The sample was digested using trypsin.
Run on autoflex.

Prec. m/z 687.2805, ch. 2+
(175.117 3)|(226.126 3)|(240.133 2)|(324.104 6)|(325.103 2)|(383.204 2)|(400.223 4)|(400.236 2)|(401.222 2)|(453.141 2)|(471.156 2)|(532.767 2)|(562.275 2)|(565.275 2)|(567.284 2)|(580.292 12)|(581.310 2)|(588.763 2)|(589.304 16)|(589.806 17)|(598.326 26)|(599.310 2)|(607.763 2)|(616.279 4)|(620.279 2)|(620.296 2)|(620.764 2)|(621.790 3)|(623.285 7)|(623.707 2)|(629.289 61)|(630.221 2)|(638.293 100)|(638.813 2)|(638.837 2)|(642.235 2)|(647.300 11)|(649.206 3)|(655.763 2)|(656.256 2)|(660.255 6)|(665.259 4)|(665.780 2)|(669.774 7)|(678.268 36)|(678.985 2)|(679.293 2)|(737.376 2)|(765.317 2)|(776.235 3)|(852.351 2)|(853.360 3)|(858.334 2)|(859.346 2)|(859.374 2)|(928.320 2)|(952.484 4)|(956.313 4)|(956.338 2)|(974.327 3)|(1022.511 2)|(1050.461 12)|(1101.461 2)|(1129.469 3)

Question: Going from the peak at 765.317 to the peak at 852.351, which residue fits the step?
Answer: The gap comes to 87.034. The residue that fits is serine (S), residue mass 87.032.

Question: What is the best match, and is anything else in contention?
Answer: RS[Phospho]PTSS[Phospho]PTPQR
Match probability: 0.90
Other contenders: none in contention

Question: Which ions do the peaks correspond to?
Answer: y1+ (175.117), b2-H3PO4+ (226.126), b2+ (324.104), y3-NH3+ (383.204), y3+ (400.236), y5-NH3+ (581.310), y5+ (598.326), precursor-H3PO4++ (638.293), precursor-H2O++ (678.268), y6+ (765.317), b6+ (776.235), y7+ (852.351), y9-H3PO4+ (952.484), b8-H2O+ (956.338), b8+ (974.327), y9+ (1050.461), b10-H3PO4+ (1101.461)

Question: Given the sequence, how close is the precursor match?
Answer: Since the calculated m/z is 687.2842, the error works out to -5.3 ppm.

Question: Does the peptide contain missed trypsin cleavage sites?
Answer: Missed cleavages: 1; C-terminal to R1.

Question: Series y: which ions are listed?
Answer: y1, y3, y5, y6, y7 and y9.

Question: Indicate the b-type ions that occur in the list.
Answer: b2, b6 and b8.